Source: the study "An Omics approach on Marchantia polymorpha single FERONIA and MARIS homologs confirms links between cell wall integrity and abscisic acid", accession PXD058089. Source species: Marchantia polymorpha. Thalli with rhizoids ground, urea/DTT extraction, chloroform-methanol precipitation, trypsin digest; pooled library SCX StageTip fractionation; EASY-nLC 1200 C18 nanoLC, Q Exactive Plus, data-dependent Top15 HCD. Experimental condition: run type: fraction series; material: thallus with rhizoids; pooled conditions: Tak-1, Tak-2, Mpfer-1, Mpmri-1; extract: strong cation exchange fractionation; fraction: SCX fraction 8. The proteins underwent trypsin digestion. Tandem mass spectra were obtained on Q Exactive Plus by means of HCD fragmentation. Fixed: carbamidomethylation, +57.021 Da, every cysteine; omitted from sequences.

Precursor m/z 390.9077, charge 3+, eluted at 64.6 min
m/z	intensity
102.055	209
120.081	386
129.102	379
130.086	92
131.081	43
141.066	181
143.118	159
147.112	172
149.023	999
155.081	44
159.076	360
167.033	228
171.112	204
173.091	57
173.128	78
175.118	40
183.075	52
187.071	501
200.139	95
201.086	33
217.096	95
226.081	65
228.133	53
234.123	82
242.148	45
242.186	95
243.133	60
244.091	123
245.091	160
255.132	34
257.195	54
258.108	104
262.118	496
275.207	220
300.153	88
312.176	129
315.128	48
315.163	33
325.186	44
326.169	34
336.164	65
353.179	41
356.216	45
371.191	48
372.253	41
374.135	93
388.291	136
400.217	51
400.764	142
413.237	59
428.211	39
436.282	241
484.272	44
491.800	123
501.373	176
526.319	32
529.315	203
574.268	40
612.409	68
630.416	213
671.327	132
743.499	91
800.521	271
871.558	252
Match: LGEAGLELLKK
Probability correct: 99%
Modifications: none; Formula: C53H95N13O16; Matched intensity: 45%; Bonds covered: 10 of 10; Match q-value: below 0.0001; Protein: D-3-phosphoglycerate dehydrogenase (AXG93_1333s1150, A0A176WQX5); Order not fixed by the main ion series: none
Annotated peaks: 102.055 is Imm-E, 129.102 is y1-H2O, 130.086 is y1-NH3, 143.118 is a2, 147.112 is y1, 171.112 is b2, 242.148 is internal AGL, 257.195 is y2-H2O, 258.108 is internal GEA, 275.207 is y2, 300.153 is b3, 315.128 is internal GEAG, 353.179 is b4-H2O, 356.216 is internal LEL, 371.191 is b4, 372.253 is y6++, 388.291 is y3, 400.217 is a5, 400.764 is y7++, 413.237 is internal GLEL, 428.211 is b5, 436.282 is y8++, 491.800 is y9-H2O++, 501.373 is y4, 529.315 is y10++, 612.409 is y5-H2O, 630.416 is y5, 743.499 is y6, 800.521 is y7, 871.558 is y8